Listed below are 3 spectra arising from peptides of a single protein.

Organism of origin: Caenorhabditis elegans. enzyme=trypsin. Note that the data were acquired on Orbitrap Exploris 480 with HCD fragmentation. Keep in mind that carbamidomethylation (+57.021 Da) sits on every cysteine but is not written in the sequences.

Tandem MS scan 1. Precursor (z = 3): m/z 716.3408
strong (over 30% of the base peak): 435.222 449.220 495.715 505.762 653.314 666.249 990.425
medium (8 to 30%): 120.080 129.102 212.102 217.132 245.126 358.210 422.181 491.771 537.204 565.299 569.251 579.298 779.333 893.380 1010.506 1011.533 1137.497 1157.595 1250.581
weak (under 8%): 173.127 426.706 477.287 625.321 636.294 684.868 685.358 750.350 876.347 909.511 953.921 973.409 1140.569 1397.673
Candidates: {"KLCNHPFLFPNIEDSCR": "99%"}
Fragment assignments: 120.08 [imm. F] | 212.10 [int(PN)] | 217.13 [int(PF-CO)] | 245.13 [int(PF)] | 358.21 [int(PFL)] | 422.18 [y3] | 449.22 [b7^2] | 495.72 [y8^2] | 505.76 [b8^2] | 537.20 [y4] | 569.25 [y9^2] | 579.30 [b9^2] | 625.32 [a5] | 636.29 [b5-NH3] | 653.31 [b5] | 666.25 [y5] | 779.33 [y6] | 876.35 [y7-NH3] | 893.38 [y7] | 973.41 [y8-NH3] | 990.43 [y8] | 1010.51 [b8] | 1137.50 [y9] | 1140.57 [b9-NH3] | 1157.60 [b9] | 1250.58 [y10] | 1397.67 [y11]

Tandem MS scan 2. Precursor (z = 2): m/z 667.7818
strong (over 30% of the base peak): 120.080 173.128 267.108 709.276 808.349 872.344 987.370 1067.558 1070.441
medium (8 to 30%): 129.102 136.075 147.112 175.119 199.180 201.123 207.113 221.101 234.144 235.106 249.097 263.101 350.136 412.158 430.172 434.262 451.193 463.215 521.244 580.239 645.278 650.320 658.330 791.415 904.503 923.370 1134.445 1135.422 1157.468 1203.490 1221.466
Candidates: {"LSFDYEEM(ox)ER": "99%"}
Fragment assignments: 120.08 [imm. F] | 136.08 [imm. Y] | 173.13 [a2] | 175.12 [y1] | 201.12 [b2] | 207.11 [int(SF-CO)] | 235.11 [int(SF)] | 263.10 [int(FD)] | 350.14 [int(SFD)] | 451.19 [y3] | 463.22 [b4] | 580.24 [y4] | 645.28 [y5-CH4SO] | 709.28 [y5] | 808.35 [y6-CH4SO] | 872.34 [y6] | 923.37 [y7-CH4SO] | 987.37 [y7] | 1070.44 [y8-CH4SO] | 1134.45 [y8] | 1157.47 [y9-CH4SO] | 1221.47 [y9]

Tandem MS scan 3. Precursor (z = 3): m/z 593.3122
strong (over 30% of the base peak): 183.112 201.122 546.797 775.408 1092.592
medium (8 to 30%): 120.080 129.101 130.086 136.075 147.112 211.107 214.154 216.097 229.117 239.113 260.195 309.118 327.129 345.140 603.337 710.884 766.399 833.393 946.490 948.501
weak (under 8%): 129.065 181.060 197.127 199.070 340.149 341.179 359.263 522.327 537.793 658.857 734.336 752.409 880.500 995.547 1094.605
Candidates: {"EVESQLPDKTEYVIK": "99%"}
Fragment assignments: 129.10 [y1-H2O] | 130.09 [y1-NH3] | 136.08 [imm. Y] | 147.11 [y1] | 201.12 [a2] | 211.11 [b2-H2O] | 216.10 [int(SQ)] | 229.12 [b2] | 260.20 [y2] | 327.13 [int(ESQ-H2O)] | 340.15 [b3-H2O] | 341.18 [int(PDK)] | 345.14 [int(ESQ)] | 359.26 [y3] | 522.33 [y4] | 537.79 [y9-H2O^2] | 546.80 [y9^2] | 603.34 [y10^2] | 658.86 [y11-NH3^2] | 710.88 [y12^2] | 734.34 [int(PDKTEY)] | 752.41 [y6] | 766.40 [y13-H2O^2] | 775.41 [y13^2] | 880.50 [y7] | 995.55 [y8] | 1092.59 [y9]

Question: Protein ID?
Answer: SWI/SNF chromatin remodeling complex core catalytic subunit swsn-4 (swsn-4, G5EF53).

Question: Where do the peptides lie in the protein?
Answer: EVESQLPDKTEYVIK (762-776), KLCNHPFLFPNIEDSCR (816-832), LSFDYEEMER (1087-1096).

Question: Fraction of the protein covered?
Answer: Sequence coverage is 3% (42 of 1474 residues).